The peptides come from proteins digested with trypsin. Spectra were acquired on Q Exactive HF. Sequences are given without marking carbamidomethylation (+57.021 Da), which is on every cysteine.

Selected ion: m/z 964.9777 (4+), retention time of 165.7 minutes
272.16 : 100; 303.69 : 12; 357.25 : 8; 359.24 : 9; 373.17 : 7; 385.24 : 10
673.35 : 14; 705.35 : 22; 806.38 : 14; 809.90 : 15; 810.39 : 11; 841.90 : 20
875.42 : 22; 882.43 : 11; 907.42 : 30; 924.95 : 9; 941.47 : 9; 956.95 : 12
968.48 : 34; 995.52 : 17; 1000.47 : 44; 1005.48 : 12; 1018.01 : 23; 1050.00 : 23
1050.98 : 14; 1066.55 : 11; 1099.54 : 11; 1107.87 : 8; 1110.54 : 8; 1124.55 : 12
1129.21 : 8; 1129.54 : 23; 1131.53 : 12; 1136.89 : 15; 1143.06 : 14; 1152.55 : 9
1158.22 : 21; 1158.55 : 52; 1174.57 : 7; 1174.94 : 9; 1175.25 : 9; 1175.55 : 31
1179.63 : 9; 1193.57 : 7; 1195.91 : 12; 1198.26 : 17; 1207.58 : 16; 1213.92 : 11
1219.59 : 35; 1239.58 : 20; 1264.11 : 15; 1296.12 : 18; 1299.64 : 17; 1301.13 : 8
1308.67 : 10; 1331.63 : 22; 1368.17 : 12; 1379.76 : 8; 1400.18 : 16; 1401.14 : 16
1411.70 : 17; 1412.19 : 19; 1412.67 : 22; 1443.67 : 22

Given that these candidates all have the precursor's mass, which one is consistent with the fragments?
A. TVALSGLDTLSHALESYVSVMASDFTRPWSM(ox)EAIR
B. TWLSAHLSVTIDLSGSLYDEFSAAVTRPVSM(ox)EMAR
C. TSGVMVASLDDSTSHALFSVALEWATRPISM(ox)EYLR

A. b and y ions that find a matching peak: 22 for A, 3 for B and 0 for C.

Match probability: 99%
Peak labels: 272.16 b3, 357.25 a4, 359.24 y3, 373.17 SGLD internal, 385.24 b4, 673.35 y11-CH4SO²⁺, 705.35 y11²⁺, 806.38 y13²⁺, 809.90 y14-CH4SO²⁺, 841.90 y14²⁺, 875.42 y15-CH4SO²⁺, 907.42 y15²⁺, 924.95 y16-CH4SO²⁺, 956.95 y16²⁺, 968.48 y17-CH4SO²⁺, 1000.47 y17²⁺, 1005.48 y8, 1018.01 y18-CH4SO²⁺, 1050.00 y18²⁺, 1099.54 y19-CH4SO²⁺, 1129.21 y30³⁺, 1129.54 y30³⁺+i, 1131.53 y19²⁺, 1158.22 y31³⁺, 1158.55 y31³⁺+i, 1195.91 y32³⁺, 1219.59 y33³⁺, 1239.58 y21²⁺, 1264.11 y22-CH4SO²⁺, 1296.12 y22²⁺, 1299.64 y23-CH4SO²⁺, 1331.63 y23²⁺, 1379.76 b14, 1400.18 y24²⁺, 1443.67 y25²⁺